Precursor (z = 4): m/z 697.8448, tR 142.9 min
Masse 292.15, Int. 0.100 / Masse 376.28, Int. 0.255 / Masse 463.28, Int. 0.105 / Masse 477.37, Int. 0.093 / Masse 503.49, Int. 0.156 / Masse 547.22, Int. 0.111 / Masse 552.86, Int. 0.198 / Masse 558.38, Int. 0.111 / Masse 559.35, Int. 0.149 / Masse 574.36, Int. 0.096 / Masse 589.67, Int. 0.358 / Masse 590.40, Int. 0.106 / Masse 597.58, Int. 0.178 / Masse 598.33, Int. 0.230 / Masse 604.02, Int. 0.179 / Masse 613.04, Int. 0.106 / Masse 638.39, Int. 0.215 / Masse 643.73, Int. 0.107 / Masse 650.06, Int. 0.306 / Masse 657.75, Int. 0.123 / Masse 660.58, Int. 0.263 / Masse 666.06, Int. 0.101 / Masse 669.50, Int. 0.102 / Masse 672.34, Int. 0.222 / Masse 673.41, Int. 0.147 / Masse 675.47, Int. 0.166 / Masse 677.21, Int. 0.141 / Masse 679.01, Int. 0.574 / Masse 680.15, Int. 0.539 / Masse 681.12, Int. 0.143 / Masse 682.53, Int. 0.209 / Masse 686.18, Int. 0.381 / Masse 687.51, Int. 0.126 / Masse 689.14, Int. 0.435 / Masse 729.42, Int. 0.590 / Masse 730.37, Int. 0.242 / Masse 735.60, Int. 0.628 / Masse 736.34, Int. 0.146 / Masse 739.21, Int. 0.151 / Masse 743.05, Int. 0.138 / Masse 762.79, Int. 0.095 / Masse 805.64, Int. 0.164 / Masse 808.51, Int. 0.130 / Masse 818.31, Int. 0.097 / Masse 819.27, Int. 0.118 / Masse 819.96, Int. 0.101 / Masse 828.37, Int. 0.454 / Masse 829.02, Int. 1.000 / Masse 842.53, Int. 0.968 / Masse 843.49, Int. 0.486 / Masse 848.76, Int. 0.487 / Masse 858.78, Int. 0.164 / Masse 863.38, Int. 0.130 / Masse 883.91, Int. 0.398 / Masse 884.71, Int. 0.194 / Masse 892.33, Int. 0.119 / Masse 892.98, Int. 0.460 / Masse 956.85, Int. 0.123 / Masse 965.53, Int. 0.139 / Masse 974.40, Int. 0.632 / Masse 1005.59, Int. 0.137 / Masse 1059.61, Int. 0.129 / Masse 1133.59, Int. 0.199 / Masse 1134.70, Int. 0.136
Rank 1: (tmt)-EEALGLYQWIYHTHEDAQEAR
Probability: 0.99
Modified residues: a TMT 6/10/11-plex tag on the N-terminus; Elemental formula: C122[13C]4H183N32[15N]O39; Calculated monoisotopic mass: 2787.3455 Da; Cleavages seen: 13 of 20; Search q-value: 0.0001; Protein match: Phosphatidylinositol 3,4,5-trisphosphate-dependent Rac exchanger 1 protein (PREX1, Q8TCU6); Residues: 779-799; Species: Homo sapiens; Order not fixed by the main ion series: E1-A3, H12-H14, A17-E19, A20-R21
Fragment assignments: b6 at 842.53 | y15(2+) at 974.40 | y12(2+) at 735.60 | b5 at 729.42 | y11(2+) at 679.01 | b19(3+) at 848.76 | b6 M+1 at 843.49 | y13(2+) at 828.37 | y6 at 689.14 | y15(3+) at 650.06 | b5 M+1 at 730.37 | b4 at 672.34 | b8 at 1133.59 | y10(2+) at 597.58 | b3 at 559.35 | b7 at 1005.59 | b8 M+1 at 1134.70 | y14(2+) at 892.33 | y7 at 818.31 | y5 at 574.36

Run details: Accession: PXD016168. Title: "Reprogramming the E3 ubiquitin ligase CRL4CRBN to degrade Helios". Taxonomy: Homo sapiens. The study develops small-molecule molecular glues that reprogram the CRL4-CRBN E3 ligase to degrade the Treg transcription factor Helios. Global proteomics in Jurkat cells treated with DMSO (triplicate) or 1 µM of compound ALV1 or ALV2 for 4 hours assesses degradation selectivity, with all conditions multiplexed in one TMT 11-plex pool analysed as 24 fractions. Sample details: run type: fraction series; strain: Jurkat; material: cells; health: T-cell acute lymphoblastic leukemia cell line; time: 4 hours; tmt channels: vehicle (DMSO) x3, ALV1 1 µM, ALV2 1 µM; fraction: 8. enzyme=trypsin. The peptide ions were fragmented by CID; the mass spectrometer was Orbitrap Fusion Lumos. Fragments were measured at unit resolution, so match them within 0.5 m/z.